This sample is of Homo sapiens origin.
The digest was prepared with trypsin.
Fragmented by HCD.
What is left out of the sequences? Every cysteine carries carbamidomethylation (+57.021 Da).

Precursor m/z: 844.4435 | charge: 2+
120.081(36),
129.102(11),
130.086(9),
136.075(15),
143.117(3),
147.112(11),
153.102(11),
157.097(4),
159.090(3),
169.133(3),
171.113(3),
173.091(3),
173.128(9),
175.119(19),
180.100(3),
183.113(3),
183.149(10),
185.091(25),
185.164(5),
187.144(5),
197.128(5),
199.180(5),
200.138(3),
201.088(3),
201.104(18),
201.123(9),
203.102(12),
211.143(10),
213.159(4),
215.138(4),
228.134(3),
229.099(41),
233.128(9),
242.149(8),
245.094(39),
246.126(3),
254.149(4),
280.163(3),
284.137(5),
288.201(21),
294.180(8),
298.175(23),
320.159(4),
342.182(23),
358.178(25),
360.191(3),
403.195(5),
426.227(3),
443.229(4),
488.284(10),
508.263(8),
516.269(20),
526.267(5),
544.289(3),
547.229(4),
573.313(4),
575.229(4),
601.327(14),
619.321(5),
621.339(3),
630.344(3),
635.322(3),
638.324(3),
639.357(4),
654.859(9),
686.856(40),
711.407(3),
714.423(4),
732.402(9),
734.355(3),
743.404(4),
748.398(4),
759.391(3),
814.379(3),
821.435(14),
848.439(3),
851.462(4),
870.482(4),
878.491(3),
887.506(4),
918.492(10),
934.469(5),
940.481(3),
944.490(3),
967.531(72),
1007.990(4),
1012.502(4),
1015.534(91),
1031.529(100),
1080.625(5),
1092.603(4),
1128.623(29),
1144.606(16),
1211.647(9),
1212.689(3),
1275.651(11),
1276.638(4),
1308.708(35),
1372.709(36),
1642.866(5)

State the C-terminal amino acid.
The residue is arginine (R).

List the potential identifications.
TTLPMLPWLM(ox)AEIR (very strong)

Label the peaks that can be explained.
imm. W 159.09, y(1) 175.12, b(2)-H2O 185.09, b(2) 203.10, y(2) 288.20, b(3)-H2O 298.18, internal-LPM 342.18, internal-TLPM 443.23, y(4) 488.28, y(8)++ 516.27, b(5)-H2O 526.27, b(5) 544.29, y(5) 635.32, y(10)++ 638.32, b(6)-H2O 639.36, y(11)-CH4SO++ 654.86, y(11)++ 686.86, y(12)++ 743.40, y(6) 748.40, y(7)-CH4SO 870.48, y(7) 934.47, b(8) 940.48, y(8)-CH4SO 967.53, y(8) 1031.53, y(9) 1144.61, y(10)-CH4SO 1211.65, y(10) 1275.65, y(11)-CH4SO 1308.71, y(11) 1372.71

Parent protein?
TBC1 domain family member 4 (TBC1D4, O60343), residues 50 to 63.

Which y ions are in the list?
y1, y2, y4, y5, y6, y7, y8, y9, y10, y11 and y12.

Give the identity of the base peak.
m/z 1031.529 represents y(8), namely the last 8 residues (PWLMAEIR), charge 1+.